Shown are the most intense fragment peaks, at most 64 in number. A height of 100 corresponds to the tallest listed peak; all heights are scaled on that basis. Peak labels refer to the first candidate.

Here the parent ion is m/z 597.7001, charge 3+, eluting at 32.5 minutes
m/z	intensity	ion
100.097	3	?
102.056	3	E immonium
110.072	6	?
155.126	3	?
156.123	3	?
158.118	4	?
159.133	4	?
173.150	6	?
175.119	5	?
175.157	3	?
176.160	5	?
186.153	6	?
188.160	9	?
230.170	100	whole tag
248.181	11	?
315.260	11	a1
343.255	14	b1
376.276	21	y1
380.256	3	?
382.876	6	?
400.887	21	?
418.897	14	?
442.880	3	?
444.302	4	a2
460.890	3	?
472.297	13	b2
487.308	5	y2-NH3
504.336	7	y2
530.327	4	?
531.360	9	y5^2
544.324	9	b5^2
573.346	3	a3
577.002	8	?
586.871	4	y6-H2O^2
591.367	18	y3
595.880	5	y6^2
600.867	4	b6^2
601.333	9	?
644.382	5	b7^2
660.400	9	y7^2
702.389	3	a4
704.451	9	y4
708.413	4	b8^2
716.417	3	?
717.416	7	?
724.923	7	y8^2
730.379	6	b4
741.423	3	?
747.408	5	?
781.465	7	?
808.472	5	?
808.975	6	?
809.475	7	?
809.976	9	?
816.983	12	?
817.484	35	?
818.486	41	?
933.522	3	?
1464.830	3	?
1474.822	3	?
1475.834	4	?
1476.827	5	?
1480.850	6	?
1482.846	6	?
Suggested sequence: (+229.16)-LEEEK(+229.16)LSQK(+229.16) [firm]
Mods: a TMT 6/10/11-plex tag on the N-terminus, a TMT 6/10/11-plex tag on K5 and a TMT 6/10/11-plex tag on K9; Elemental formula: C71[13C]12H142N15[15N]3O24; Precursor mass error: +1.5 ppm; Intensity explained: 47%; Bond coverage: 8 of 8; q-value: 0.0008; Protein match: Coatomer subunit beta (Copb1, Q9JIF7); Position in protein: 647-655; Order not fixed by the main ion series: none

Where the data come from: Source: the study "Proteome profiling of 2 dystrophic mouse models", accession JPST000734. In terms of species, the sample is from Mus musculus. Sample details: strain: C57BL/6 background; material: tibialis anterior muscle; health: mixed: healthy and Duchenne muscular dystrophy models; time: 16 weeks of age; multiplexed genotypes: wild type, mdx, mdx52 (3 mice each); fraction: IEF fraction 69. The digesting enzyme was trypsin. Precursors were fragmented using HCD; instrument: Q Exactive.